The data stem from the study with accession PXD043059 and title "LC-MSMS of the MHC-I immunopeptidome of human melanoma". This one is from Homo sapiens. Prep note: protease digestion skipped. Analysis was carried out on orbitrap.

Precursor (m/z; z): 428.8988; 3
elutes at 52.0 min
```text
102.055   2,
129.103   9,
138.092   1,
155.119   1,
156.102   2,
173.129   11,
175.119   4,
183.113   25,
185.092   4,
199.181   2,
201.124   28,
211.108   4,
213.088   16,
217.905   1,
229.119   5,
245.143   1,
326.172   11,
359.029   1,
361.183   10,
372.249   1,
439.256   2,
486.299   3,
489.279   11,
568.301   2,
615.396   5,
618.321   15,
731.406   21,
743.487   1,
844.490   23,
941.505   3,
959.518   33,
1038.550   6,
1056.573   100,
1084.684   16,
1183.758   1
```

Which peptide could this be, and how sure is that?
EVPDLLEKGER
Probability: 99%

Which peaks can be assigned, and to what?
a1 = 102.055; y1 = 175.119; internal PD-CO = 185.092; a2 = 201.124; b2-H2O = 211.108; internal PD = 213.088; b2 = 229.119; y4^2 = 245.143; b3 = 326.172; y3 = 361.183; internal PDLL = 439.256; y4 = 489.279; internal PDLLE = 568.301; y5 = 618.321; y6 = 731.406; y7 = 844.490; y8-H2O = 941.505; y8 = 959.518; y9 = 1056.573
Likely also present: TVLDLKKAIQR [z=3] - y5 = 615.396; y6 = 743.487; y9 = 1084.684; y10 = 1183.758